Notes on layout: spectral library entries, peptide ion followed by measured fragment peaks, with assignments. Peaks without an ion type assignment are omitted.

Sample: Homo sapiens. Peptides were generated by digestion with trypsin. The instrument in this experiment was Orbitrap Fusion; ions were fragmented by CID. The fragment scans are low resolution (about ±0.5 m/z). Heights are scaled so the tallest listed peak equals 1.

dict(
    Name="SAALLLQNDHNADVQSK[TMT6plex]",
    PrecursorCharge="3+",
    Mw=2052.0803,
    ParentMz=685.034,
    mz_array=np.array([376.2, 377.2, 456.2, 463.2, 464.2, 569.2, 573.3, 591.3, 592.3, 625.1, 690.4, 723.0, 732.1, 742.8, 787.1, 795.7, 839.3]),
    intensity_array=np.array([0.51, 0.08, 0.08, 0.85, 0.21, 0.10, 0.09, 0.54, 0.25, 0.13, 0.09, 0.09, 1.00, 0.09, 0.19, 0.23, 0.19]),
    annotation=["y1+", "y1+ isotope", "b5+", "y2+", "y2+ isotope", "b6+", "y3-H2O+", "y3+", "y3+ isotope", "b12++", "y4+", "b14-H2O++", "b14++", "y11++", "b15-H2O++", "b15++", "b16++"]
)
Match confidence: almost certain, 99%

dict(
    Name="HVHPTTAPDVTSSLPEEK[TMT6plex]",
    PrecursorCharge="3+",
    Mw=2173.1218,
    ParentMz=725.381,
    mz_array=np.array([366.3, 376.3, 505.3, 572.3, 622.4, 634.3, 673.3, 713.2, 731.3, 732.3, 835.6, 900.2, 931.5, 1443.6, 1444.7]),
    intensity_array=np.array([0.22, 0.09, 0.07, 0.06, 0.06, 0.06, 0.05, 0.38, 1.00, 0.43, 0.05, 0.07, 0.04, 0.07, 0.07]),
    annotation=["y4++", "y1+", "y2+", "b5+", "b12++", "y3+", "b6+", "b14-H2O++ or y4-H2O+", "y4+", "y4+ isotope", "b16++", "b17++", "y6+", "b14+", "b14+ isotope"]
)
Match confidence: almost certain, 99%

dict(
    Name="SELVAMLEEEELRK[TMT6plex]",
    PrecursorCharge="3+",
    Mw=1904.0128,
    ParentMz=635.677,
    mz_array=np.array([217.0, 330.1, 376.2, 377.2, 429.2, 500.2, 516.8, 563.7, 581.3, 613.3, 629.8, 703.3, 739.0, 744.3, 745.4, 765.4, 788.5, 845.1, 873.4]),
    intensity_array=np.array([0.07, 0.14, 0.18, 0.05, 0.12, 0.08, 0.23, 0.21, 0.19, 0.06, 0.29, 0.40, 1.00, 0.13, 0.05, 0.15, 0.39, 0.29, 0.05]),
    annotation=["b2+", "b3+", "y1+", "y1+ isotope", "b4+", "b5+", "y6++", "y12+++", "y7++", "b6-H2O+", "prec-H2O+++", "y9++", "y10++", "b7+", "b7+ isotope", "b13++", "y11++", "y12++", "b8+"]
)
Match confidence: almost certain, 99%

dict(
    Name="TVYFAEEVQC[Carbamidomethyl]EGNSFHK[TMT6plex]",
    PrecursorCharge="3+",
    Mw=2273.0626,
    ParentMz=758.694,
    mz_array=np.array([364.1, 374.2, 376.3, 431.3, 459.8, 493.3, 511.2, 513.3, 524.3, 564.2, 582.3, 604.4, 643.4, 659.6, 660.3, 668.4, 686.2, 692.1, 711.3, 717.8, 782.5, 822.3, 840.2, 846.9, 882.5, 939.4, 940.3, 955.9, 1037.6, 1067.4, 1527.6]),
    intensity_array=np.array([0.06, 0.06, 0.04, 0.04, 0.12, 0.03, 0.04, 0.03, 0.06, 0.08, 0.05, 0.28, 0.03, 0.19, 0.04, 0.31, 0.17, 1.00, 0.04, 0.28, 0.26, 0.06, 0.06, 0.44, 0.47, 0.09, 0.04, 0.25, 0.75, 0.05, 0.03]),
    annotation=["b3+", "y4++", "y1+", "y5++", "y6++", "b4-H2O+", "b4+", "y2+", "y7++", "b5-H2O+", "b5+", "y8++", "y3-NH3+", "y9-H2O++ or y9-NH3++", "y3+", "y9++", "y15-H2O+++", "y15+++", "b6+", "y10++", "y11++", "b7-H2O+", "b7+", "y12++", "y13++", "b8+", "b8+ isotope", "y14++", "y15++", "b9+", "b13+"]
)
Match confidence: almost certain, 99%

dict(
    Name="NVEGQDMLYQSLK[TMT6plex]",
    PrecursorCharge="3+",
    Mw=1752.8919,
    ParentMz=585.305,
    mz_array=np.array([214.1, 352.7, 376.2, 377.1, 434.4, 489.3, 490.6, 525.8, 528.2, 556.3, 558.4, 576.3, 577.4, 579.3, 613.8, 624.3, 633.4, 680.8, 689.9, 704.4, 705.4, 706.3, 762.3, 770.9, 774.2, 870.3, 887.3, 888.2, 1050.4, 1247.5, 1248.4, 1265.5]),
    intensity_array=np.array([0.06, 0.08, 1.00, 0.10, 0.17, 0.23, 0.08, 0.10, 0.07, 0.06, 0.05, 0.52, 0.11, 0.58, 0.08, 0.16, 0.28, 0.93, 0.72, 0.09, 0.04, 0.06, 0.24, 0.18, 0.08, 0.05, 0.21, 0.08, 0.07, 0.06, 0.04, 0.05]),
    annotation=["b2+", "y4++", "y1+", "y1+ isotope", "y5++", "y2+", "y6++", "b9++", "b5+", "y7++", "y3-H2O+", "y3+", "y3+ isotope", "prec-H2O+++", "y8++", "b11-H2O++", "b11++", "b12-H2O++", "b12++", "y4+", "y4+ isotope", "y10++", "y11-NH3++ or y11-H2O++", "y11++", "b7+", "b8-NH3+", "b8+", "b8+ isotope", "b9+", "b11-H2O+", "b11-H2O+ isotope", "b11+"]
)
Match confidence: almost certain, 99%

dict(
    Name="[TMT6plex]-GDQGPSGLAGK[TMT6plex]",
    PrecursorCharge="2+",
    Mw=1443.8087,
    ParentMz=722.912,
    mz_array=np.array([376.3, 402.2, 433.2, 504.3, 530.2, 587.3, 617.3, 674.4, 684.2, 714.0, 753.3, 771.3, 828.4, 858.5, 915.5, 941.4, 1012.5, 1025.6, 1043.6, 1069.4]),
    intensity_array=np.array([0.10, 1.00, 0.32, 0.38, 0.30, 0.23, 0.11, 0.21, 0.10, 0.82, 0.13, 0.18, 0.13, 0.32, 0.38, 0.29, 0.23, 0.11, 0.45, 0.09]),
    annotation=["y1+", "b2+", "y2+", "y3+", "b3+", "b4+", "y4+", "y5+", "b5+", "prec-H2O++", "b6-H2O+", "b6+", "b7+", "y7+", "y8+", "b8+", "b9+", "y9-H2O+", "y9+", "b10+"]
)
Match confidence: almost certain, 99%